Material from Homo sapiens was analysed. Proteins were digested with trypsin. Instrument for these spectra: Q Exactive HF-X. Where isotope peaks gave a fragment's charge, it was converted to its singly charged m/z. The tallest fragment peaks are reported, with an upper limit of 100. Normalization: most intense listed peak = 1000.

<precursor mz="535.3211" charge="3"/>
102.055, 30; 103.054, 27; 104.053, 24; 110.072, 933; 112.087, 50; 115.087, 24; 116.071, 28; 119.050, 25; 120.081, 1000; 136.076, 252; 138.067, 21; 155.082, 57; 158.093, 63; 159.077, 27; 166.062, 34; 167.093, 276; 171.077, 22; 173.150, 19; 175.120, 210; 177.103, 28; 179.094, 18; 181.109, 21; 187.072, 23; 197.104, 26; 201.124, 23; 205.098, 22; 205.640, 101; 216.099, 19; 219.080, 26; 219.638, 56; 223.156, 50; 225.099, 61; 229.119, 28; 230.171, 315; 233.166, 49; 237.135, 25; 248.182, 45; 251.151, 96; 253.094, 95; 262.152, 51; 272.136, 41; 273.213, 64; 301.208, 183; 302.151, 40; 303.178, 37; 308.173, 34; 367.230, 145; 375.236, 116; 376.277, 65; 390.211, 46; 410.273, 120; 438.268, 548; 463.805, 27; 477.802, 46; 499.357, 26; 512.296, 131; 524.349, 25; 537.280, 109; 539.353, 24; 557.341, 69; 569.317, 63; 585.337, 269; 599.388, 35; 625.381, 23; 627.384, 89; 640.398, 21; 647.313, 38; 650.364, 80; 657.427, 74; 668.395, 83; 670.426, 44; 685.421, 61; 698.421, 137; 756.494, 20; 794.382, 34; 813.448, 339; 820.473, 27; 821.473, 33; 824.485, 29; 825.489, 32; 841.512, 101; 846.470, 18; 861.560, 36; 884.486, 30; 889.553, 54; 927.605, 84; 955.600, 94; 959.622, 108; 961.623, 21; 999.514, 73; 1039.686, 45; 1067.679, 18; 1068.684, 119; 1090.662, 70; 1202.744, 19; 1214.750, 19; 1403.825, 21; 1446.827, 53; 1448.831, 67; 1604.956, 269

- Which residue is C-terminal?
  It is arginine (R).

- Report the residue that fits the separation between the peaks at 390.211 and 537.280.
  Measured gap 147.069 versus residue mass 147.068: a match to phenylalanine (F).

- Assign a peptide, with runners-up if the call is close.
  [TMT6plex]-LRGEVGLLFTNR [confident, 99%]

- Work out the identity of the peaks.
  E immonium 102.055
R-17 immonium 112.087
F immonium 120.081
y1-17 158.093
y1 175.120
cleaved tag 230.171
y2-17 272.136
y3 390.211
b7^2 477.802
b2 499.357
y4 537.280
b3-17 539.353
y5 650.364
a4 657.427
b4-17 668.395
b4 685.421
y7 820.473
b6-17 824.485
b6 841.512
a8 1039.686
b8 1067.679
b9 1214.750

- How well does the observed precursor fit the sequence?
  A theoretical m/z of 535.3209 puts the error at +0.4 ppm.

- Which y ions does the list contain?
  y1, y3, y4, y5 and y7.

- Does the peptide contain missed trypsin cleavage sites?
  The enzyme failed to cut after R2, giving a count of 1.

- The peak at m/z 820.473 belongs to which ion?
  The peak at m/z 820.473 comes from y7, that is, the last 7 residues (GLLFTNR), charge 1+.